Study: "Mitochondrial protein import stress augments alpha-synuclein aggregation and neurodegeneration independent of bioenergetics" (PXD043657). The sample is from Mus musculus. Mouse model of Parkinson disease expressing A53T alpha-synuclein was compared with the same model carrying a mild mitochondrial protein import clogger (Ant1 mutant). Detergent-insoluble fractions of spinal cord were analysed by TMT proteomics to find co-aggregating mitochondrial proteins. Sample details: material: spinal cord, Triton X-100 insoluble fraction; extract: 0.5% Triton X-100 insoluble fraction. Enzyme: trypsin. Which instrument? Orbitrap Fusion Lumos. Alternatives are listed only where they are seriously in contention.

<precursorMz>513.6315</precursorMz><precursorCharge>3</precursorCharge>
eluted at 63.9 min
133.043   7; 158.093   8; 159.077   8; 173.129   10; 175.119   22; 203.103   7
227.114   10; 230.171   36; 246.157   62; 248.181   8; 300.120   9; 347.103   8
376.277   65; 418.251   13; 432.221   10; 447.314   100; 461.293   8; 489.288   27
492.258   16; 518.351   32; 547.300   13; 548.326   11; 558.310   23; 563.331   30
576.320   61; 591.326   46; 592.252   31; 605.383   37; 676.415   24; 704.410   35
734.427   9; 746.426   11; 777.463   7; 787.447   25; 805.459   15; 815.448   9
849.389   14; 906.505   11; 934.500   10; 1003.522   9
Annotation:
376.277 → y1 +K(tmt)
447.314 → y2 +A
518.351 → y3 +A
605.383 → y4 +S
734.427 → y5 +E
492.258 → b4
591.326 → b5 +V
704.410 → b6 +L
805.459 → b7 +T
934.500 → b8 +E
227.114 → b2-NH3
787.447 → b7-H2O
1003.522 → b9-H2O
563.331 → a5
676.415 → a6
777.463 → a7
906.505 → a8
159.077 → internal SA
230.171 → whole tag
ID: SRFTVLTESAAK(tmt) (prob. 99%)
PTMs: a TMT 6/10/11-plex tag on K12; Calculated mass: 1537.8667 Da; Mass error: +3.9 ppm; Backbone bonds with an ion: 8 of 11; Taxon: Mus musculus; Precursor neutral mass: 1537.873 Da; Stretches of unproven order: S1-T4